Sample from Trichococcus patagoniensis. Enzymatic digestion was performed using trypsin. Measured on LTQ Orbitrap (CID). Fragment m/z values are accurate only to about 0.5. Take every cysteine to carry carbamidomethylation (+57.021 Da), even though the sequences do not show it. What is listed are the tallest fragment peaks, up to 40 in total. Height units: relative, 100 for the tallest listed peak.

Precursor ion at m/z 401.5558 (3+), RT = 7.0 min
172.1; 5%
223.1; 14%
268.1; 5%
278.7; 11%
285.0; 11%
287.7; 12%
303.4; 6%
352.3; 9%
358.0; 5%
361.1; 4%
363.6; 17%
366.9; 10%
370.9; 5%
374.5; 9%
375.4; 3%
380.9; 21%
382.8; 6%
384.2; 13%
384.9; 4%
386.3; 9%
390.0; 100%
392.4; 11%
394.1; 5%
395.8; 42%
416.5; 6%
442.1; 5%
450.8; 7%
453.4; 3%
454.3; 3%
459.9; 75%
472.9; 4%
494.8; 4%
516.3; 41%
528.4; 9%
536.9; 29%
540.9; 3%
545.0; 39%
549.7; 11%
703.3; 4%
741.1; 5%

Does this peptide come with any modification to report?
No reportable modification.

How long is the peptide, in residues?
11 residues long.

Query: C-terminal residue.
R, that is, arginine.

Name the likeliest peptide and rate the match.
NGLSKEEAAKR
Assignment confidence: 99%

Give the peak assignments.
y2 303.4, y3 374.5, y5++ 287.7, y6 703.3, y6++ 352.3, y7++ 416.5, y8++ 459.9, y9++ 516.3, y10++ 545.0, b2 172.1, b3-NH3 268.1, prec-H2O+++ 395.8